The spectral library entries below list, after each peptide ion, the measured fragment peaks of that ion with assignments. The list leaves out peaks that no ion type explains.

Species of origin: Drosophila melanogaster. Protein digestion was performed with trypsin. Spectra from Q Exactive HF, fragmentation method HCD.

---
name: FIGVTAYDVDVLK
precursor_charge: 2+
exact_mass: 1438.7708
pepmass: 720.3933
x: [120.0812,129.1027,136.0757,233.1654,258.1451,261.1602,318.1814,359.2655,474.2907,573.3662,851.4519,922.4865,1023.5336,1179.6205]
i: [76,15,7,100,11,47,45,8,12,15,19,21,77,72]
assignment: ["immonium F","y1-H2O","immonium Y","a2","int. GVT","b2","b3","y3","y4","y5","y7","y8","y9","y11"]
Match probability: 99%

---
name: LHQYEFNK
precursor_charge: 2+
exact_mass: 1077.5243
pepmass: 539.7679
x: [84.0816,86.0972,101.0717,110.0718,120.0816,129.1029,130.0867,136.0760,147.1131,223.1549,244.1304,251.1504,261.1560,266.1260,379.2077,408.2258,483.2291,537.2663,671.3162,700.3290,810.3766,811.3674,828.3889]
i: [28,49,17,25,11,44,13,37,27,19,12,100,23,11,18,15,44,12,12,22,12,29,32]
assignment: ["immonium K-NH3","immonium L/I","immonium Q","immonium H","immonium F","y1-H2O","y1-NH3","immonium Y","y1","a2","y2-NH3","b2","y2","int. HQ","b3","y3","y7++","y4","b5","y5","y6-H2O","y6-NH3","y6"]
Match probability: 99%

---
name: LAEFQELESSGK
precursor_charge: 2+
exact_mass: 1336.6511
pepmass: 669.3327
x: [101.0721,102.0555,120.0814,129.1024,130.0859,147.1130,157.1336,185.1288,187.1077,201.0876,204.1340,240.0990,258.1086,276.1336,291.1656,314.1714,378.1964,387.1684,405.1751,489.2332,507.2407,620.3321,731.3565,749.3693,859.4139,860.3954,877.4295,1024.4993,1153.5367,1224.5739]
i: [14,17,19,15,11,22,72,100,9,17,10,8,21,20,15,42,39,14,12,10,41,47,16,94,20,39,57,96,73,24]
assignment: ["immonium Q","immonium E","immonium F","y1-H2O","y1-NH3","y1","a2","b2","y2-NH3","int. AE","y2","int. QE-H2O","int. QE","int. FQ","y3","b3","y4","int. EFQ-H2O","int. EFQ","y5-H2O","y5","y6","y7-H2O","y7","y8-H2O","y8-NH3","y8","y9","y10","y11"]
Match probability: 99%

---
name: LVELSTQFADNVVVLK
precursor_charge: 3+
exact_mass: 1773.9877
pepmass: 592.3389
x: [129.1024,130.0866,147.1134,171.1483,185.1651,199.1461,213.1602,229.1177,230.1130,260.1965,313.1880,342.2033,359.2648,428.2158,455.2907,458.3363,557.4023,671.4442,786.4736,857.5104,1004.5855]
i: [13,12,21,14,87,12,49,14,19,33,14,52,36,30,27,36,15,38,96,100,90]
assignment: ["y1-H2O","y1-NH3","y1","int. VV-CO","a2","int. VV","b2","int. VE","int. TQ","y2","int. NVV","b3","y3","int. DNVV","b4","y4","y5","y6","y7","y8","y9"]
Match probability: 99%

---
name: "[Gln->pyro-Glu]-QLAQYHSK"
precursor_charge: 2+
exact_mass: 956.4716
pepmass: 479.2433
x: [84.0451,84.0814,86.0973,101.0714,110.0720,129.1028,130.0866,136.0762,147.1129,197.1294,200.1035,216.1365,225.0986,225.1234,234.1451,268.1668,296.1614,301.1297,313.1868,323.1573,353.1948,367.1841,371.2051,388.1628,424.2199,429.1920,470.7297,534.2687,644.3132,645.3035,662.3266,733.3671]
i: [25,37,61,36,52,46,25,13,34,100,73,10,14,24,60,17,32,53,36,16,23,27,48,15,29,14,22,79,15,46,42,37]
assignment: ["a1","immonium K-NH3","immonium L/I","immonium Q","immonium H","y1-H2O","y1-NH3","immonium Y","y1","a2","int. AQ","y2-H2O","int. HS","b2","y2","a3","b3","int. YH","int. LAQ","y5-NH3++","y3-H2O","y6++","y3","int. YHS","b4","int. QYH","precursor-NH3++","y4","y5-H2O","y5-NH3","y5","y6"]
Match probability: 99%